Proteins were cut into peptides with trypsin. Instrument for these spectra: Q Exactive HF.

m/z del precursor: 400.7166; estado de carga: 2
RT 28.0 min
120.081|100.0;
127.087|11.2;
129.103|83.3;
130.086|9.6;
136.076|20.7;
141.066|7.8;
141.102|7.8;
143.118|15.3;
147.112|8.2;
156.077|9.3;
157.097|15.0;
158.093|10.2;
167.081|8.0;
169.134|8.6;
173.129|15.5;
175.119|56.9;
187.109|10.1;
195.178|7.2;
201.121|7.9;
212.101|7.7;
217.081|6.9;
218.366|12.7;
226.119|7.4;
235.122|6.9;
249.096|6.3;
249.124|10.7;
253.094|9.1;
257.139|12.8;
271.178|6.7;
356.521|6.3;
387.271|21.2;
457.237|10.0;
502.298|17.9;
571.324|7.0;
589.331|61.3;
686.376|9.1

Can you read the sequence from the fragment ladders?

Charge 2+ and m/z 400.7166 put the neutral mass of the precursor at 799.419 Da.

Starting from water plus a proton (19.018), the y series reads from the C-terminus:
y1 175.119: +156.101 = R
y3 387.271: +212.152 = a gap, perhaps L/I + V
y4 502.298: +115.027 = D
y5 589.331: +87.033 = S
y6 686.376: +97.045 = P
Going from the last y ion to the whole peptide (MH+): 114.05 = possibly N, or G + G

Together the steps give <gap 114.05>PSD<gap 212.152>R, with each open stretch written as its mass.

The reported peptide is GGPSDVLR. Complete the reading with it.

114.05 Da is GG, whose residues add up to 114.043.
212.152 Da is VL, whose residues add up to 212.152.
The whole peptide comes to 799.419 Da, against 799.419 measured.

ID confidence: high, 99%
Peak assignments: [(589.331, "y(5)"), (175.119, "y(1)"), (387.271, "y(3)"), (502.298, "y(4)"), (158.093, "y(1)-NH3"), (686.376, "y(6)"), (212.101, "b(3)"), (571.324, "y(5)-H2O"), (271.178, "y(2)-NH3")]